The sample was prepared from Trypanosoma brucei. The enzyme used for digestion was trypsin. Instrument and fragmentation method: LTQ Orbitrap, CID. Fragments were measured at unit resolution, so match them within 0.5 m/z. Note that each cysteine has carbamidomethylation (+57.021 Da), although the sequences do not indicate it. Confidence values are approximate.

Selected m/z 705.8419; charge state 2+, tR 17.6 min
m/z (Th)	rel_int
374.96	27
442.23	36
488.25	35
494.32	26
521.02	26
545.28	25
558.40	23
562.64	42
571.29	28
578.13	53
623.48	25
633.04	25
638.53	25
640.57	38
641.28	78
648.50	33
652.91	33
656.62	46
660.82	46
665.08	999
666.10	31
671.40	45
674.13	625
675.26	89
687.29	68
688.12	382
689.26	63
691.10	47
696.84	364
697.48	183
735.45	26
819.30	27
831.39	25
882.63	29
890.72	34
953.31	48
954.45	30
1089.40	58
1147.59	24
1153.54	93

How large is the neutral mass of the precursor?
1409.669 Da, calculated as (m/z − 1.00728) × 2.

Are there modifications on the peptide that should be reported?
Yes. Reportable: oxidation on M6 and oxidation on M9.

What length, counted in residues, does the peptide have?
12 residues in total.

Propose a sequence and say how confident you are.
EKAEAM(+15.99)LQM(+15.99)ATR
Match probability: 0.99

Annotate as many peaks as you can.
494.32: y4
735.45: y6
953.31: y8
1153.54: y10
641.28: y11(2+)
696.84: precursor-H2O(2+)
954.45: y8+i

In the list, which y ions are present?
y4, y6, y8, y10 and y11.

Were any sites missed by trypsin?
After K2; 1 in total.

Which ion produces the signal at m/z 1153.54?
m/z 1153.54: y10, the last 10 residues (AEAMLQMATR), charge 1+.

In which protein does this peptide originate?
Phosphodiesterase (Tb09.160.3590, Q38F46), residues 216 to 227.